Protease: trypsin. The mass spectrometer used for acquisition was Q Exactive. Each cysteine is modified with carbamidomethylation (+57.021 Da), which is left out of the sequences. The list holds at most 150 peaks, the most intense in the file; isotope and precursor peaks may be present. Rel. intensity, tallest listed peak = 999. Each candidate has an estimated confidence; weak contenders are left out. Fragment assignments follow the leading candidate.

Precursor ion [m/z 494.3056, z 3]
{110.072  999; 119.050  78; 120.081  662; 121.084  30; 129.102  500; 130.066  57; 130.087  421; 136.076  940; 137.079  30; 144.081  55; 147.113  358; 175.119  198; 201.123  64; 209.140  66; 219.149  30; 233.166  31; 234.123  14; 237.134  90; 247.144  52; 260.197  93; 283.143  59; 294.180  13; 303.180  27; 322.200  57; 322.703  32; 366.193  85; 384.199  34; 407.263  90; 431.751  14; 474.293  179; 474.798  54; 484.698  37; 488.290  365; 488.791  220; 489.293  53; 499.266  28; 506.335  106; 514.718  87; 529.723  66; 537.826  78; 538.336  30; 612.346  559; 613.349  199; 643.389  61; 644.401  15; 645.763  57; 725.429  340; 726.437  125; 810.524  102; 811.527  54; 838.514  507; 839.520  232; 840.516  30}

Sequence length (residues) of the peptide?
12 residues in total.

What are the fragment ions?
immonium H (110.072); immonium F (120.081); immonium F 13C (121.084); y1-H2O (129.102); y1-NH3 (130.087); y1 (147.113); int HV-CO (209.140); int VF-CO (219.149); int HV (237.134); int VF (247.144); y2 (260.197); y5++ (322.200); y5++ 13C (322.703); y3 (407.263); b8++ (488.290); b8++ 13C (488.791); b8++ 13C2 (489.293); int NRLD (499.266); y4 (506.335); b9++ (537.826); b5 (612.346); b5 13C (613.349); y5 (643.389); b6 (725.429); b6 13C (726.437); a7 (810.524); a7 13C (811.527); b7 (838.514); b7 13C (839.520)

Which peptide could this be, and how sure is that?
LNRLDLLHVFLK
Estimated confidence: 0.99
Other contenders: none found

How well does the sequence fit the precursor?
Calculation gives m/z 494.3048, hence an error of +1.6 ppm.

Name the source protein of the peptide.
Pectinesterase/pectinesterase inhibitor 18 (PME18, Q1JPL7), residues 83 to 94 (not unique: other genes encoding it, 3).